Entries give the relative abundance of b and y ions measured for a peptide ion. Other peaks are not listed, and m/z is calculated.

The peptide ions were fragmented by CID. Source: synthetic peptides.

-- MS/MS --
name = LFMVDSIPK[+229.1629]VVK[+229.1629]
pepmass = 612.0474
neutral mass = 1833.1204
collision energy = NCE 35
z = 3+
mz	Intensity	label
261.160	40	b2
376.276	170	y1
392.200	40	b3
466.339	20	y4^2+
475.344	140	y2
491.269	100	b4
514.865	1000	y5^2+
571.407	80	y6^2+
574.413	110	y3
630.865	30	b9^2+
672.437	330	y8^2+
680.399	80	b10^2+
693.328	30	b6
721.971	140	y9^2+
729.933	50	b11^2+
787.491	230	y10^2+
806.412	170	b7

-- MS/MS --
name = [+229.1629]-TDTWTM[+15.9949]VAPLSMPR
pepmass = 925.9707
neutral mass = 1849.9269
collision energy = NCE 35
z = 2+
mz	Intensity	label
272.172	28	y2
331.218	85	b1
403.212	28	y3
446.245	1000	b2
490.244	28	y4
547.292	211	b3
559.788	28	y10^2+
603.328	14	y5
652.828	211	y11^2+
700.381	451	y6
703.352	28	y12^2+
733.372	253	b4
771.418	338	y7
834.419	211	b5
870.487	183	y8
981.455	56	b6
1017.522	141	y9
1080.523	127	b7
1118.570	253	y10
1151.560	310	b8
1304.649	141	y11
1361.697	56	b10
1405.697	521	y12
1448.729	28	b11
1520.724	85	y13
1579.770	56	b12
1676.823	28	b13

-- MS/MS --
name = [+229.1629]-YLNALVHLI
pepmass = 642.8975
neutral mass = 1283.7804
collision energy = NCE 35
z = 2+
mz	Intensity	label
382.245	80	y3
481.313	20	y4
506.318	60	b2
520.808	1000	b7^2+
577.350	710	b8^2+
620.361	20	b3
691.398	40	b4
804.482	140	b5
903.550	480	b6
1040.609	20	b7

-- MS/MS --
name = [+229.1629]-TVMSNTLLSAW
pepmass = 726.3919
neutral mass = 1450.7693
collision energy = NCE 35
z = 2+
mz	Intensity	label
276.134	200	y2
363.166	300	y3
430.286	100	b2
476.250	300	y4
561.327	200	b3
589.334	700	y5
863.449	200	b6
976.534	700	b7
1089.618	1000	b8
1176.650	500	b9
1247.687	200	b10